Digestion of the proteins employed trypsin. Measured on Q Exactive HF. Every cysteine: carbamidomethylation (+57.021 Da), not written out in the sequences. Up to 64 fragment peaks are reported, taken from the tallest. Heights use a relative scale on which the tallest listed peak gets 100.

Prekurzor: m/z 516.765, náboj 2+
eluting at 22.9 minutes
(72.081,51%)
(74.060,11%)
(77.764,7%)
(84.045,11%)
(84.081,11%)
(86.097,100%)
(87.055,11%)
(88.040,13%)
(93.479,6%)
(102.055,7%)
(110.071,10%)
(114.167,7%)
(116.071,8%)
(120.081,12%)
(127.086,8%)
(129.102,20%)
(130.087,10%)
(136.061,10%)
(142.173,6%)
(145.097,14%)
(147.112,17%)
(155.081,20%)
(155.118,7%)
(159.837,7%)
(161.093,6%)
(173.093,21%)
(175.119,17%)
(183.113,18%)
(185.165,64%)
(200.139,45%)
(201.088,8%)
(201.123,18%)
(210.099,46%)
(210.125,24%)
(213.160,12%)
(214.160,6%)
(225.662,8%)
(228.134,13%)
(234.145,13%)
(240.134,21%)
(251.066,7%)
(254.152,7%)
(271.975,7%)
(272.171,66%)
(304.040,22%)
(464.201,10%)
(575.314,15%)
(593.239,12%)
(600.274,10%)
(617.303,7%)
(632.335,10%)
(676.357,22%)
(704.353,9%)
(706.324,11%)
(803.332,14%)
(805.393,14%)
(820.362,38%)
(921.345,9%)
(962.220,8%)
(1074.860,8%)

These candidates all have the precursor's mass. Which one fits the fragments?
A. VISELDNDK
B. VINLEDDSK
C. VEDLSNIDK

B, namely VINLEDDSK.

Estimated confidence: very high
Interpreted peaks: 72.081 immonium V, 84.045 immonium E-H2O, 84.081 immonium K-NH3, 86.097 immonium L/I, 87.055 immonium N, 88.040 immonium D, 102.055 immonium E, 129.102 y1-H2O, 130.087 y1-NH3, 147.112 y1, 185.165 a2, 213.160 b2, 234.145 y2, 464.201 y4, 593.239 y5, 706.324 y6, 803.332 y7-NH3, 820.362 y7